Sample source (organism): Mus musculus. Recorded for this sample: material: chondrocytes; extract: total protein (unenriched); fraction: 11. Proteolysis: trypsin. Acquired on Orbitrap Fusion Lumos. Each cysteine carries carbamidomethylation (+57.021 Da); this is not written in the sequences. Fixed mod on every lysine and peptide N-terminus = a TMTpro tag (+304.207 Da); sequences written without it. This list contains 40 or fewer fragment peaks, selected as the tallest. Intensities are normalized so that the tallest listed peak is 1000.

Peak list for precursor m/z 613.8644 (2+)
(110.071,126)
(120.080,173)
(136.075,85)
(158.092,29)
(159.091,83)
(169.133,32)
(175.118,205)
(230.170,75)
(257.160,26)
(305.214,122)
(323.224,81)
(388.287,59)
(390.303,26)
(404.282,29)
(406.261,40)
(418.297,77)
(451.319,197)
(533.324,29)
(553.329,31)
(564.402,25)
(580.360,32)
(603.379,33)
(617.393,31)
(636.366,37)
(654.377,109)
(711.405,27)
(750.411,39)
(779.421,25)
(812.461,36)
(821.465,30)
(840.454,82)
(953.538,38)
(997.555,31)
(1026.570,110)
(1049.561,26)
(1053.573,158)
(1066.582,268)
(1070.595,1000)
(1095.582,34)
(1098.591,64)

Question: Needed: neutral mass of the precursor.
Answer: (m/z − 1.00728) × 2 = 1225.714 Da.

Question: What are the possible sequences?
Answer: TFTWLVR, firm, 99%

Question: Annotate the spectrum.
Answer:
175.12: y1 +R
821.47: y6
406.26: b1 +T
553.33: b2 +F
654.38: b3 +T
840.45: b4 +W
953.54: b5 +L
158.09: y1-NH3
257.16: y2-NH3
636.37: b3-H2O
812.46: a4
120.08: Imm-F
159.09: Imm-W
305.21: tag ion